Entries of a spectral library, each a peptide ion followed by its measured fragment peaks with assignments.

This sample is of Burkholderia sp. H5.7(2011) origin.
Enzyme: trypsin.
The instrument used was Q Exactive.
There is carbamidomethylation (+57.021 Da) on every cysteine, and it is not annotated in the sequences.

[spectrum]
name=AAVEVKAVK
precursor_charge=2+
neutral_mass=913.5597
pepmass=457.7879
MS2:
70.066; 39
72.082; 100 (Imm-V)
84.045; 10 (Imm-E-H2O)
84.081; 34 (Imm-K-NH3)
86.097; 25
87.056; 10
101.072; 9
110.072; 8
115.051; 12
115.087; 93 (a2+)
129.103; 50 (y1-H2O+)
130.087; 19 (y1-NH3+)
141.066; 12
143.082; 55 (b2+)
143.118; 24 (int AV-CO)
147.113; 33 (y1+)
171.113; 11 (int AV)
175.119; 14
197.129; 15
201.123; 10 (int VE-CO)
229.118; 15 (int VE)
242.151; 16 (b3+)
244.093; 9
299.207; 8 (y3-H2O+)
317.219; 13 (y3+)
328.216; 9
386.751; 36 (y7++)
422.268; 12 (y8++)
428.253; 10 (int EVKA)
430.278; 10
432.874; 9
445.312; 14 (y4+)
527.318; 15
544.382; 28 (y5+)
626.384; 7
648.807; 12
655.419; 9 (y6-H2O+)
673.428; 52 (y6+)
674.315; 11
772.495; 35 (y7+)
Probability: 99%

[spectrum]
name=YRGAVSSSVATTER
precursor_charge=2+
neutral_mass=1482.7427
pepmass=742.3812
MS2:
112.087; 8 (Imm-R-NH3)
136.076; 19 (Imm-Y)
175.119; 100 (y1+)
208.517; 28
303.146; 49 (b2-NH3+)
303.677; 8
320.172; 33 (b2+)
388.185; 8 (y3-NH3+)
415.240; 14
431.206; 9 (b4-NH3+)
514.308; 23
577.296; 7 (y5+)
627.395; 18
670.873; 19
690.331; 8
716.364; 7
720.370; 65
724.866; 97
727.374; 19
733.372; 86 (parent-H2O++)
733.888; 93
736.690; 11
748.140; 8
748.660; 9
808.392; 15 (b8+)
823.523; 9
850.425; 9 (y8+)
879.461; 8 (a9+)
880.531; 26
907.457; 8 (b9+)
937.454; 52 (y9+)
978.499; 23 (b10+)
1036.520; 24 (y10+)
1051.578; 20
1079.547; 9 (b11+)
1164.586; 79 (y12+)
1281.649; 9 (a13+)
1309.645; 41 (b13+)
1310.667; 35
1328.682; 16
Probability: 99%

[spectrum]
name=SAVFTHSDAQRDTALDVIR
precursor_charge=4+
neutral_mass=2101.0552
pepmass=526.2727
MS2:
159.077; 55 (b2+)
171.113; 10 (int AV)
175.119; 36 (y1+)
176.107; 8
185.165; 9
215.140; 12
219.150; 31 (int VF-CO)
221.129; 9
239.114; 17 (int TH)
243.134; 9
247.145; 13 (int VF)
288.203; 10 (y2+)
387.272; 36 (y3+)
432.220; 9
502.301; 19 (y4+)
532.942; 64 (y14+++)
545.306; 7
560.620; 14
566.625; 24 (y15+++)
609.299; 8
609.644; 10
615.388; 8 (y5+)
615.648; 25 (y16+++)
616.308; 15
629.352; 39 (y11++)
642.669; 8
643.003; 12
648.672; 16 (y17+++)
649.004; 23 (y17+++ M+1)
656.300; 8
672.342; 7
686.865; 23 (y12++)
730.380; 100 (y13++)
754.465; 7
787.472; 11 (y7+)
798.911; 56 (y14++)
809.417; 22
839.471; 8
849.435; 53 (y15++)
922.968; 18 (y16++)
Probability: 99%

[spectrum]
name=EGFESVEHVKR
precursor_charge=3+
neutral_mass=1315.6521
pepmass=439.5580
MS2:
102.055; 17 (a1+)
110.071; 8 (Imm-H)
120.081; 100 (Imm-F)
129.102; 18
136.076; 9
159.113; 11
169.061; 10 (b2-H2O+)
175.118; 24 (y1+)
177.103; 9
209.048; 4
209.068; 7
247.107; 3
249.123; 3
270.174; 12 (y4++)
288.132; 3
288.203; 3
303.213; 8 (y2+)
303.669; 4
325.690; 5 (y5-H2O++)
334.698; 5 (y5++)
365.532; 3
384.229; 10 (y6++)
388.227; 8
402.280; 9 (y3+)
418.528; 4
424.533; 15
427.745; 34 (y7++)
474.248; 4
483.259; 31 (y8-H2O++)
487.296; 4
489.243; 4
491.256; 3
492.263; 16 (y8++)
539.341; 18 (y4+)
564.251; 3
573.331; 5
586.372; 8
650.359; 4
668.387; 23 (y5+)
767.449; 3 (y6+)
Probability: 99%